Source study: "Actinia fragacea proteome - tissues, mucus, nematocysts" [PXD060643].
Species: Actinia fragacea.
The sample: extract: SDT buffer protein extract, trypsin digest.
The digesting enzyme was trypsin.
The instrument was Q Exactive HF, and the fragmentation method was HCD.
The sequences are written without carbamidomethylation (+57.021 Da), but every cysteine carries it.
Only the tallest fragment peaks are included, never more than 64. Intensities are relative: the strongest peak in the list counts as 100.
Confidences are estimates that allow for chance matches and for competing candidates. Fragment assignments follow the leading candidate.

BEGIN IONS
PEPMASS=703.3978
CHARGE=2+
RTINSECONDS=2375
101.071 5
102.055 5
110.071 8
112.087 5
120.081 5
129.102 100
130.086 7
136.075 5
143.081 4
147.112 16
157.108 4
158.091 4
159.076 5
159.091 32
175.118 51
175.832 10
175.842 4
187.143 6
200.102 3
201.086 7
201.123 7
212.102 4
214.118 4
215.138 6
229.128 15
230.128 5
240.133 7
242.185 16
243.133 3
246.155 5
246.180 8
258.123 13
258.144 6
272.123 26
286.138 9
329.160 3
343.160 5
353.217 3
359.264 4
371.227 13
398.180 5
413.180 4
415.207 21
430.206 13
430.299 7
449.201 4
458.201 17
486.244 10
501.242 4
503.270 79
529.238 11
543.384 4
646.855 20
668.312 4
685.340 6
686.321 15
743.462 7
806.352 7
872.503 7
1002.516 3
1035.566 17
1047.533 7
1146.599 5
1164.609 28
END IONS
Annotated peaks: 147.112: y1 +K, 246.180: y2 +V, 359.264: y3 +L, 430.299: y4 +A, 543.384: y5 +L, 743.462: y7 +AE, 872.503: y8 +E, 1035.566: y9 +Y, 1164.609: y10 +E, 646.855: y11(2+) +K, 242.185: b2 +IK, 371.227: b3 +E, 1047.533: b9, 129.102: y1-H2O, 130.086: y1-NH3, 1146.599: y10-H2O, 353.217: b3-H2O, 102.055: E immonium, 136.075: Y immonium
Best hit: IKEYEAELALVK
P(correct): 99%
Not ruled out: -
Precursor error: -3.8 ppm
Explained intensity: 37%
Observed mass: 1404.781 Da
Order not shown by the fragments: A6-E7